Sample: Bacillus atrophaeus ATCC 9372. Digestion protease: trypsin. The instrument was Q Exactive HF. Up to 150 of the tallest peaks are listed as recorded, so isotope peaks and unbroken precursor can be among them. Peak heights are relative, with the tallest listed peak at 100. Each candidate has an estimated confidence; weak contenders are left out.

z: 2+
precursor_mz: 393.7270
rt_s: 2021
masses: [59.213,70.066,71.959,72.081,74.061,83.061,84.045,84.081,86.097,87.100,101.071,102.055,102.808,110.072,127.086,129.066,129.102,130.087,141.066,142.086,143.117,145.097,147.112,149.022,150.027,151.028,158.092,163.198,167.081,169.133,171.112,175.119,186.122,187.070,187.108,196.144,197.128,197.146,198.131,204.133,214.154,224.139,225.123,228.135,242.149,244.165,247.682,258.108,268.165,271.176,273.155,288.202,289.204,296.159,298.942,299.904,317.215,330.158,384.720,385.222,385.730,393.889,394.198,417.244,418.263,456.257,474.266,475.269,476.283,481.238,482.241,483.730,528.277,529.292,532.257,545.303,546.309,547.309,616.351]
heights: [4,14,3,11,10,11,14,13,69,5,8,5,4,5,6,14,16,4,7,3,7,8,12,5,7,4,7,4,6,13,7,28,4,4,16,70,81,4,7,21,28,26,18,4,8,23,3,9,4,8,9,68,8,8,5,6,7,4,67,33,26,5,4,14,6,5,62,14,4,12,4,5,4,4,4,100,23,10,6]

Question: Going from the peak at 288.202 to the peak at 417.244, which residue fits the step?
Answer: Taking the difference yields 129.042, in agreement with glutamate (E), residue mass 129.043.

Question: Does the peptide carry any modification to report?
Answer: None.

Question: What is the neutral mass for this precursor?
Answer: By the relation M = (m/z − 1.00728) × 2, M is 785.439 Da.

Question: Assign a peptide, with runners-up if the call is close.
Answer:
#1 QLAGEIR (99%)

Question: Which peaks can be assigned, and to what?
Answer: y5 (545.303) | imm(L/I) (86.097) | y2 (288.202) | precursor-H2O^2 (384.720) | y4 (474.266) | precursor-H2O^2 isotope (385.222) | a2 (214.154) | y1 (175.119) | b2-H2O (224.139) | y5 isotope (546.309) | b2-NH3 (225.123) | imm(E-H2O) (84.045) | y3 (417.244) | int. AG (129.066) | y4 isotope (475.269) | b5-H2O (481.238) | y5 2nd isotope (547.309) | int. AGE (258.108) | y5^2 (273.155) | a1 (101.071) | b3-NH3 (296.159) | y2-NH3 (271.176) | y2 isotope (289.204) | b2 (242.149) | y1-NH3 (158.092) | imm(E) (102.055) | imm(L/I) isotope (87.100) | y4-H2O (456.257) | int. GE (187.070) | b5-H2O isotope (482.241) | y5-NH3 (528.277)

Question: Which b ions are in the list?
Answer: b2.